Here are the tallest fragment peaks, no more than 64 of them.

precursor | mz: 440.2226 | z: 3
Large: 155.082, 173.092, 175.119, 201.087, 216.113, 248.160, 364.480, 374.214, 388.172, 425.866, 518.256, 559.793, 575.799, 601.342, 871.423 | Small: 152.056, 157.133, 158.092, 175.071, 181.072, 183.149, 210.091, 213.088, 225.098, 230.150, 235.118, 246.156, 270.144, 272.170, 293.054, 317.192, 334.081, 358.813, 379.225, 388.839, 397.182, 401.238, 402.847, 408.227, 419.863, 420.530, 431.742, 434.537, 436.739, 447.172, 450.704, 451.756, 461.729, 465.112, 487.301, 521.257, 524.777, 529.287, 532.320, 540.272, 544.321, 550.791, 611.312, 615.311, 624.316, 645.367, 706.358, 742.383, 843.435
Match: AEAADRLASGETK
Est. probability: 90%
Alternative assignments: none close
PTMs: none
Elemental formula: C53H91N17O22
Calculated monoisotopic mass: 1317.6525 Da
Precursor error: -4.9 ppm
Explained intensity: 23%
Backbone bonds with an ion: 4 of 12
Protein: Chromosome partition protein Smc (smc, Q5LNH7)
Species: Ruegeria pomeroyi
Precursor neutral mass: 1317.646 Da
Order not fixed by the main ion series: A3-A8, S9-E11, T12-K13
Peak identities: a2+ 173.092, y11++ 559.793, y2+ 248.160, b2+ 201.087, y12++ 624.316, y5+ 521.257, y11-H2O++ 550.791, y12-H2O++ 615.311, y2-H2O+ 230.150

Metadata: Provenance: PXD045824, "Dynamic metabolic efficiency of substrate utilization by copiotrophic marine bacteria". Species in the dataset: Alteromonas macleodii and Ruegeria pomeroyi DSS-3. For digestion, trypsin was used. Run on Orbitrap Fusion.